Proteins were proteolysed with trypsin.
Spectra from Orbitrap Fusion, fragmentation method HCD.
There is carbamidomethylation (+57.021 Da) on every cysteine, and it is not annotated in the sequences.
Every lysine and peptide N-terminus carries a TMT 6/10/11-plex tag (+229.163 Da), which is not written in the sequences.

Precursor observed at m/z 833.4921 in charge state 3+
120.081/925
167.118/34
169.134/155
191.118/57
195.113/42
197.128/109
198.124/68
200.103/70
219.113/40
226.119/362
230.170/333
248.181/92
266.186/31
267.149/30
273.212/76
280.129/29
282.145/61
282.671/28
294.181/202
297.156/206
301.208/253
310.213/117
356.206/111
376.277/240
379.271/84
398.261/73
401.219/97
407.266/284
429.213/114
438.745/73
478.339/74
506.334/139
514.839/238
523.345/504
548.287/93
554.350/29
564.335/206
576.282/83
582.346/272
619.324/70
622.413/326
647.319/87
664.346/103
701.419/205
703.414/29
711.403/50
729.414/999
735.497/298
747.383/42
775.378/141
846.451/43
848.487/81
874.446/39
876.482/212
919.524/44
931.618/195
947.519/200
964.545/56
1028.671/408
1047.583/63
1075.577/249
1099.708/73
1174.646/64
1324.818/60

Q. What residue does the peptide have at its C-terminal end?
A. Lysine, written K.

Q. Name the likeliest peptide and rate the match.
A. {"APPSFFAQVPQAPPVLVFK": "confident"}

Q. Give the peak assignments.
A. {"729.414": "b5", "120.081": "F immonium", "523.345": "y2", "1028.671": "y7", "226.119": "int PQ", "230.170": "tag ion", "622.413": "y3", "735.497": "y4", "407.266": "int PPVL", "582.346": "b4", "301.208": "b1", "1075.577": "b8", "376.277": "y1", "514.839": "y7^2", "876.482": "b6", "564.335": "b4-H2O", "297.156": "int PQA", "701.419": "a5", "294.181": "int PPV", "947.519": "b7", "931.618": "y6", "169.134": "int VP-CO", "506.334": "int PPVLV", "310.213": "int PVL", "429.213": "int PPSF", "197.128": "int VP", "647.319": "int PPSFFA", "576.282": "int PPSFF", "848.487": "a6", "273.212": "a1", "1099.708": "y8", "398.261": "b2", "200.103": "int AQ", "198.124": "int PQ-CO", "1174.646": "b9", "1047.583": "a8", "282.145": "int PPS", "1324.818": "y10", "191.118": "int FA-CO", "711.403": "b5-H2O", "919.524": "a7", "195.113": "int PP", "219.113": "int FA", "167.118": "int PP-CO", "554.350": "a4"}

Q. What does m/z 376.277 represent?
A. The ion y1 accounts for m/z 376.277: the last residue (K), charge 1+.

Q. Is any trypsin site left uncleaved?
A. No missed sites.

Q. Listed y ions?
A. y1, y2, y3, y4, y6, y7, y8 and y10.

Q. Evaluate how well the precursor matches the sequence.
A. Error +1.7 ppm vs. calculated m/z 833.4907.